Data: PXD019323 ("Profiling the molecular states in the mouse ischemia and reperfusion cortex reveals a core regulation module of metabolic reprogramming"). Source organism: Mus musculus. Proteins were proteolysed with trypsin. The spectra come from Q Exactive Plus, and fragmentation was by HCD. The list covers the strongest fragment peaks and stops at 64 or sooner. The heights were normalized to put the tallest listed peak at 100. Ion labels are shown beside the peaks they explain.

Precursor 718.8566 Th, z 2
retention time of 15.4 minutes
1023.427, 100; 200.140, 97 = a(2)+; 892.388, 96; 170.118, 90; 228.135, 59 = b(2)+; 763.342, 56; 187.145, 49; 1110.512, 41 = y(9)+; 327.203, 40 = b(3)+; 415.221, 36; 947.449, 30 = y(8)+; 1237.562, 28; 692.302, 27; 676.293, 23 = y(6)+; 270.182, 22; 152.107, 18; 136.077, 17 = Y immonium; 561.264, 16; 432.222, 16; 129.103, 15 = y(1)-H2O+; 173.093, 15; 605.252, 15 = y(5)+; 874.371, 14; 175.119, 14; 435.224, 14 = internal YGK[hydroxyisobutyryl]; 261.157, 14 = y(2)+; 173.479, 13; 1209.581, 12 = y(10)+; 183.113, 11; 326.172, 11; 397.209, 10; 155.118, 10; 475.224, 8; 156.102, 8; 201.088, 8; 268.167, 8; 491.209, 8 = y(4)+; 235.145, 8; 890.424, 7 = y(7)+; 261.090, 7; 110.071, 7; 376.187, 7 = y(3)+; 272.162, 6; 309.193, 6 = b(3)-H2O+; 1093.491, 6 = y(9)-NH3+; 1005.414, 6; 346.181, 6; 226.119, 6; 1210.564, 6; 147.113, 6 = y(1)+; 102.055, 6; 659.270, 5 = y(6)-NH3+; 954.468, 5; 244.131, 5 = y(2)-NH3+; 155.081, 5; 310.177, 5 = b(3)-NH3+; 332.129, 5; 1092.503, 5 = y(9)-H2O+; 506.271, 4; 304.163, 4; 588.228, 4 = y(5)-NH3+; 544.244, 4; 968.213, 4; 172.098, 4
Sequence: NLVYGK[hydroxyisobutyryl]ANDDNK (good)
PTMs: hydroxyisobutyrylation on K6
Intensity explained: 36%
Organism: Mus musculus
Stretches of unproven order: N1-L2